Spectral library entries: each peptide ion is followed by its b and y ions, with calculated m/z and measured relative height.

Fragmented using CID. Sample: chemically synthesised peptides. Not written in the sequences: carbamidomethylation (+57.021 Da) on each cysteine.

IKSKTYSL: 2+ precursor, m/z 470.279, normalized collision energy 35
698.372 -> I=999 <y6>
413.737 -> I=350 <y7²⁺>
242.186 -> I=160 <b2>
404.732 -> I=140 <b7²⁺>
826.467 -> I=60 <y7>
219.134 -> I=50 <y2>
721.424 -> I=50 <b6>
808.456 -> I=50 <b7>
611.340 -> I=40 <y5>
329.218 -> I=20 <b3>
382.197 -> I=20 <y3>
457.313 -> I=20 <b4>
483.245 -> I=10 <y4>
558.361 -> I=10 <b5>

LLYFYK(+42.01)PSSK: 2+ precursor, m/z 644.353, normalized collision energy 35
531.269 -> I=999 <y8²⁺>
1061.530 -> I=899 <y8>
751.398 -> I=689 <y6>
898.467 -> I=659 <y7>
418.230 -> I=639 <y4>
870.476 -> I=549 <b6>
588.335 -> I=400 <y5>
390.239 -> I=230 <b3>
227.175 -> I=170 <b2>
537.307 -> I=140 <b4>
700.370 -> I=130 <b5>
587.811 -> I=100 <y9²⁺>
1141.593 -> I=100 <b9>
1054.561 -> I=30 <b8>
234.145 -> I=20 <y2>
449.737 -> I=20 <y7²⁺>
1174.614 -> I=20 <y9>
321.177 -> I=10 <y3>
376.203 -> I=10 <y6²⁺>

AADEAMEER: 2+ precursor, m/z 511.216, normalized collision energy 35
564.245 -> I=999 <y4>
879.351 -> I=899 <y7>
635.282 -> I=869 <y5>
433.204 -> I=609 <y3>
440.179 -> I=599 <y7²⁺>
458.188 -> I=470 <b5>
387.151 -> I=330 <b4>
764.324 -> I=300 <y6>
589.229 -> I=290 <b6>
304.162 -> I=260 <y2>
258.108 -> I=210 <b3>
718.271 -> I=150 <b7>
475.698 -> I=130 <y8²⁺>
847.314 -> I=90 <b8>
175.119 -> I=70 <y1>
950.388 -> I=20 <y8>